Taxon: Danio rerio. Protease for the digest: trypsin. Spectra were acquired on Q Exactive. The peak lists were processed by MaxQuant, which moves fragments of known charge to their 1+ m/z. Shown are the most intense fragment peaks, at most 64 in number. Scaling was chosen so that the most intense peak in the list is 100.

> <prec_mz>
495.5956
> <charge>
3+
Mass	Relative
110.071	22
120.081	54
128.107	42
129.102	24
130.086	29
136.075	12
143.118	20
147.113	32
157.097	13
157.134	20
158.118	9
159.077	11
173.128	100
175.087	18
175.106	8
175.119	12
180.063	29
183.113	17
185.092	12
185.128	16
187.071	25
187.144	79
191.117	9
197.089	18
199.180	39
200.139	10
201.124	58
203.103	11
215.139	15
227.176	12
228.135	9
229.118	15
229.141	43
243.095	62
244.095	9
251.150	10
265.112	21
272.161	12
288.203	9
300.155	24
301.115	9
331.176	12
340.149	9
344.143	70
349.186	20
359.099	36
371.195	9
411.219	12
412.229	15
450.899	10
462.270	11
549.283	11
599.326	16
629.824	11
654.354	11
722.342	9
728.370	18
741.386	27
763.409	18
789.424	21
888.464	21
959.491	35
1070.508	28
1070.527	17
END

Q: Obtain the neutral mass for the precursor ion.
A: 1483.765 Da, the result of (m/z minus 1.00728) times 3.

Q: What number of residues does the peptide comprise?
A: The peptide is 12 residues long.

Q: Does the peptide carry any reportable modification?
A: Yes. To be listed: oxidation on W11.

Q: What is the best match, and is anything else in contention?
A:
1. VTTLDNLEHLW[+15.9949]K (prob. 90%)

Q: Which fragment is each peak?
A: y1 (147.11) | y2 (349.19) | y3 (462.27) | y4 (599.33) | y5 (728.37) | y8 (1070.53) | b2 (201.12) | y1-H2O (129.10) | y1-NH3 (130.09) | y2-H2O (331.18) | y6-H2O^2 (412.23) | b2-H2O (183.11) | a2 (173.13) | immonium H (110.07)

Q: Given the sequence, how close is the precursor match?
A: m/z (calc) = 495.5963; error = -1.4 ppm.

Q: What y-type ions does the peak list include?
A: y1, y2, y3, y4, y5 and y8.

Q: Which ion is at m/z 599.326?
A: At m/z 599.326 the ion is y4, which denotes the last 4 residues (HLWK), charge 1+.

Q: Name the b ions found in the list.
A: b2.